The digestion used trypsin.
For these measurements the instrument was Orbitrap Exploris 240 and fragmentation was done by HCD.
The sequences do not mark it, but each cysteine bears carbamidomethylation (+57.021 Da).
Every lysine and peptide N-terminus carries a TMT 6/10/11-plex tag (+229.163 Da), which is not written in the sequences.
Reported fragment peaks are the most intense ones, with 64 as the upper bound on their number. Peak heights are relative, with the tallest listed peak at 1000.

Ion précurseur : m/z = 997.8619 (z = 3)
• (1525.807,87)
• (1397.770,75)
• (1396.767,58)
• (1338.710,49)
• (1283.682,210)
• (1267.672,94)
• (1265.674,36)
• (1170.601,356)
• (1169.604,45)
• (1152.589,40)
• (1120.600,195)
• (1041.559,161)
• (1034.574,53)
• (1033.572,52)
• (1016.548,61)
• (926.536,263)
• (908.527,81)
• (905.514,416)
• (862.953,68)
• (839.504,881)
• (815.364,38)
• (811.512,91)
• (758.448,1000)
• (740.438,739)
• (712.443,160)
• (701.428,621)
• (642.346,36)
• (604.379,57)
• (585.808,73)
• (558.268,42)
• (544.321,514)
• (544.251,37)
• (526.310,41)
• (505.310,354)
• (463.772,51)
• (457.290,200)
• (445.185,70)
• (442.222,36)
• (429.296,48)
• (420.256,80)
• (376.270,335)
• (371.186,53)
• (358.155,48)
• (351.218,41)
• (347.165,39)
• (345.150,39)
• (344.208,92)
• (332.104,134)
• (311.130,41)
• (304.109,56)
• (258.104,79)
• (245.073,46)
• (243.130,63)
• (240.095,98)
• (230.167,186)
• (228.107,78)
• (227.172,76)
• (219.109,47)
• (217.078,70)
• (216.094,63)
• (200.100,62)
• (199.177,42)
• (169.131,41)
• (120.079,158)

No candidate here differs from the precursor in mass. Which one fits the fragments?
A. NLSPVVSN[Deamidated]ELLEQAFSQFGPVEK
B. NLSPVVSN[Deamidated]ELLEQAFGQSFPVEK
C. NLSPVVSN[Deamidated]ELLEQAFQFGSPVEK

Best fit: A

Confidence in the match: confident
Peak assignments:
y1 376.270
y2 505.310
y3 604.379
y4 701.428
y4++ 351.218
y5 758.448
y6 905.514
y7 1033.572
y8 1120.600
y9 1267.672
y10 1338.710
b1 344.208
b2 457.290
b3 544.321
b5 740.438
b6 839.504
b7 926.536
b8 1041.559
b9 1170.601
b10 1283.682
b11 1396.767
b12 1525.807
y7-NH3 1016.548
b3-H2O 526.310
b7-H2O 908.527
b9-H2O 1152.589
b10-H2O 1265.674
a2 429.296
a5 712.443
a6 811.512
int. LL-CO 199.177
int. QA 200.100
int. SQ 216.094
int. N[Deamidated]E-CO 217.078
int. AF 219.109
int. LL 227.172
int. EQ-H2O 240.095
int. EL 243.130
int. N[Deamidated]E 245.073
int. EQ 258.104
int. SN[Deamidated]E 332.104
int. QAF 347.165
int. N[Deamidated]EL 358.155
int. LEQ 371.186
int. LEQA 442.222
int. SN[Deamidated]EL 445.185
imm F 120.079
cleaved tag 230.167
y7 13C 1034.574
b11 13C 1397.770